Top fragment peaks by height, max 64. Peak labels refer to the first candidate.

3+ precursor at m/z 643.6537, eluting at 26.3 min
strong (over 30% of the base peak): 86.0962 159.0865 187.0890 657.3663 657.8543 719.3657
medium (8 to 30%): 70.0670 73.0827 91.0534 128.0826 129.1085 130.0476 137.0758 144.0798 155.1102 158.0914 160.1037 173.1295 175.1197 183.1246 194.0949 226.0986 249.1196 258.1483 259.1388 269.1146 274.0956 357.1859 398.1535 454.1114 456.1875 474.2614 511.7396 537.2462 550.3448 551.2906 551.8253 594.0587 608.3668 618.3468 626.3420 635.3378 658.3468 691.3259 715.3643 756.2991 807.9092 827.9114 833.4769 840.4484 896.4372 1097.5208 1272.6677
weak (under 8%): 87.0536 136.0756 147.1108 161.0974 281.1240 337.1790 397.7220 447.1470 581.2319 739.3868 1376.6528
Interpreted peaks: 175.1197: y1 +R, 474.2614: y4 +ALD, 719.3657: y7 +GST, 657.3663: y12^2+, 807.9092: y14^2+ +WD, 1097.5208: b9, 158.0914: y1-NH3, 258.1483: internal IGS, 70.0670: imm P, 86.0962: imm L/I
Proposed peptides: {"AGWWDPDRIIGSTALDR": "85%"}
Elemental formula: C86H129N25O26
Precursor mass error: -7.7 ppm
Share of listed intensity explained: 31%
Cleavages seen: 6 of 16
From protein: malate dehydrogenase (LOC725281, A0A7M7ILM9)
Precursor neutral mass: 1927.939 Da
Cleavage: one end was not made by the enzyme

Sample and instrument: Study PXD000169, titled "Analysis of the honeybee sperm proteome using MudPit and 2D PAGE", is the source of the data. The analysed material came from Apis mellifera. The sample: material: sperm; time: adult male, 2-3 weeks after emergence; method: MudPIT, strong cation exchange then C18, Agilent QTOF. Proteins were cut into peptides with trypsin.